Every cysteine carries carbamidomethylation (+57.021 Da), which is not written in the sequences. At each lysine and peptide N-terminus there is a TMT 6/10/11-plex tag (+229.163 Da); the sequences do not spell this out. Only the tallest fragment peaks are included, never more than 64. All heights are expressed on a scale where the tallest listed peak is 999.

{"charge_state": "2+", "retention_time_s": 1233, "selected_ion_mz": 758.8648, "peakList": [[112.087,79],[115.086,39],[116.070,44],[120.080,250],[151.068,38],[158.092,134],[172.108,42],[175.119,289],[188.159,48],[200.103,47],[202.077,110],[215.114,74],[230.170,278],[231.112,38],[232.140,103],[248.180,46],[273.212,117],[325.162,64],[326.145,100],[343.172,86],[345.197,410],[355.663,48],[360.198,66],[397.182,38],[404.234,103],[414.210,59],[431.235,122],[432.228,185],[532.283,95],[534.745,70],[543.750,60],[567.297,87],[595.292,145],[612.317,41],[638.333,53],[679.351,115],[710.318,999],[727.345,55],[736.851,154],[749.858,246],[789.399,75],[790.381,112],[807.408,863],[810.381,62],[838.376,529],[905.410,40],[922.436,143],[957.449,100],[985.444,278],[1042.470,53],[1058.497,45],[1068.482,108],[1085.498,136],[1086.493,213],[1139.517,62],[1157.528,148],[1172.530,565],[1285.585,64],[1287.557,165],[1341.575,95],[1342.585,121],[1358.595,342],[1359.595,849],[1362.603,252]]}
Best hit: DSYDQFTAQGR (confidence 99%)
Modifications: only the fixed ones
Formula: C62[13C]4H98N17[15N]O23
Share of listed intensity explained: 72%
Bond coverage: 10 of 10
Protein: GatB/YqeY domain-containing protein (EU348_19545, A0A411DSA0)
Annotation: 175.119 = y1+, 232.140 = y2+, 360.198 = y3+, 431.235 = y4+, 532.283 = y5+, 679.351 = y6+, 807.408 = y7+, 922.436 = y8+, 1085.498 = y9+, 1172.530 = y10+, 345.197 = b1+, 432.228 = b2+, 595.292 = b3+, 710.318 = b4+, 838.376 = b5+, 985.444 = b6+, 1086.493 = b7+, 1157.528 = b8+, 1285.585 = b9+, 158.092 = y1-NH3+, 215.114 = y2-NH3+, 343.172 = y3-NH3+, 414.210 = y4-NH3+, 789.399 = y7-H2O+, 790.381 = y7-NH3+, 905.410 = y8-NH3+, 534.745 = y9-NH3++, 1068.482 = b7-H2O+, 1139.517 = b8-H2O+, 404.234 = a2+, 567.297 = a3+, 810.381 = a5+, 957.449 = a6+, 1058.497 = a7+, 749.858 = parent-H2O++, 172.108 = int(AQ-CO), 200.103 = int(AQ), 112.087 = Imm-R-NH3, 120.080 = Imm-F, 230.170 = cleaved tag

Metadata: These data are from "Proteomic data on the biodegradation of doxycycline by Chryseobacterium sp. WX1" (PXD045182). The sample was obtained from Chryseobacterium sp. P567. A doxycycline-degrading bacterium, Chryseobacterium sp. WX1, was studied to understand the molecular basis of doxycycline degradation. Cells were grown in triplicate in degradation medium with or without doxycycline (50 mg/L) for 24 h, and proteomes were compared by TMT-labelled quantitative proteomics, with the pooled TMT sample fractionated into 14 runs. Cells lysed in 8 M urea/1% SDS with sonication, BCA quantified, reduced, alkylated, digested; peptides TMT-labelled, pooled, fractionated by high-pH C18 UPLC; fractions analysed on Orbitrap Exploris 480. Sample details: strain: WX1; material: cells; time: 24 h; medium: doxycycline degradation medium. Proteins were cut into peptides with trypsin. Tandem mass spectra were obtained on Orbitrap Exploris 480 by means of HCD fragmentation.